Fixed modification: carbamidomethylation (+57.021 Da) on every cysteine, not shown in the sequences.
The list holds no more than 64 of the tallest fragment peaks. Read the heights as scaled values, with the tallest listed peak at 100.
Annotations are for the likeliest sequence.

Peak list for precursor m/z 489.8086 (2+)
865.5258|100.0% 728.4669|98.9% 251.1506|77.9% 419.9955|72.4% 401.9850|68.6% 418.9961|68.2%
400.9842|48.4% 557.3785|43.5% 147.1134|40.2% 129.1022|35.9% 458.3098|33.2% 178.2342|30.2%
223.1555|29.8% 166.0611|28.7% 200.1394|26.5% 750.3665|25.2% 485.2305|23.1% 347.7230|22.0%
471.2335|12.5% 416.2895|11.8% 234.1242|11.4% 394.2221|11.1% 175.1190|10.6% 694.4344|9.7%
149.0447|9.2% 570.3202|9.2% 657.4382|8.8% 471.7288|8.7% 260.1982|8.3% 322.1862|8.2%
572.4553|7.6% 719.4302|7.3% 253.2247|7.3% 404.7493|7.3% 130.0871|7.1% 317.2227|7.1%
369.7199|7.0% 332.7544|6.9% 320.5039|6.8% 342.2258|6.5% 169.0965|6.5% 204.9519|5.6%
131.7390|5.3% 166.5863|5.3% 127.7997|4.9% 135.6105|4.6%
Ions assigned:
y1-H2O	129.1022
y1-NH3	130.0871
y1	147.1134
a2	223.1555
b2	251.1506
y2	260.1982
y3	317.2227
b3	322.1862
y4	416.2895
y6	657.4382
b7	719.4302
y7	728.4669
y8	865.5258
Matches: {"LHALQVGLK": 0.99}
Mods: none | Formula: C45H79N13O11 | Theoretical neutral mass: 977.6022 Da | Mass error: +0.5 ppm | Cleavages seen: 7 of 8 | Neutral mass: 977.603 Da | Order not fixed by the main ion series: L4-Q5

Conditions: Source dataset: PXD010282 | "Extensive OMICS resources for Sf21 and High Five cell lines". The study covers Spodoptera frugiperda and Trichoplusia ni. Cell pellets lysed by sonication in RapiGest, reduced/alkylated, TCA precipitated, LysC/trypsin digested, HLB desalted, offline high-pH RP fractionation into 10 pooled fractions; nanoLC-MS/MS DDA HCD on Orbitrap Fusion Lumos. Experimental condition: strain: High Five; material: cells; extract: tryptic peptides, high pH reversed-phase prefractionated; method: MaxQuant Andromeda peak list, HCD FTMS. Digestion protease: trypsin. The peak lists were processed by MaxQuant, which moves fragments of known charge to their 1+ m/z.